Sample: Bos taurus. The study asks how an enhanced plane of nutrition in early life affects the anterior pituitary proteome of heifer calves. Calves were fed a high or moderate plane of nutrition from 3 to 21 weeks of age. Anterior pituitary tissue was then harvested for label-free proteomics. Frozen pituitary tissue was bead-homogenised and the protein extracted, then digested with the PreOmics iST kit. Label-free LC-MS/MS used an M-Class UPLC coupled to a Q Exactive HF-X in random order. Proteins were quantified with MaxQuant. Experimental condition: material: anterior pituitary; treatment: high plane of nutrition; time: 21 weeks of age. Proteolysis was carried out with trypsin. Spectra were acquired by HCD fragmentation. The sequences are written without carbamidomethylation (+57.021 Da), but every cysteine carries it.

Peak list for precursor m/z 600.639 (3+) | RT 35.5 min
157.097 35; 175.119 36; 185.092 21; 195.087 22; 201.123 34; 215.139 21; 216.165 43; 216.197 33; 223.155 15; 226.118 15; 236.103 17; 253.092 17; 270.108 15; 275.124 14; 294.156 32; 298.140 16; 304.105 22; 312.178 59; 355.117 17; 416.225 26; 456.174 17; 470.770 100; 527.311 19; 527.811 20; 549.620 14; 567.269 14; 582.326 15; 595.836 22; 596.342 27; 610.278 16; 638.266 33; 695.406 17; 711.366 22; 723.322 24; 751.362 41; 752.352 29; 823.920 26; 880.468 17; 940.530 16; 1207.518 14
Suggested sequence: GKPEAVLPGDIDSESTGK 60%
Identified fragments:
| m/z | ion |
|---|---|
| 723.32 | y7 |
| 582.33 | b6 |
| 695.41 | b7 |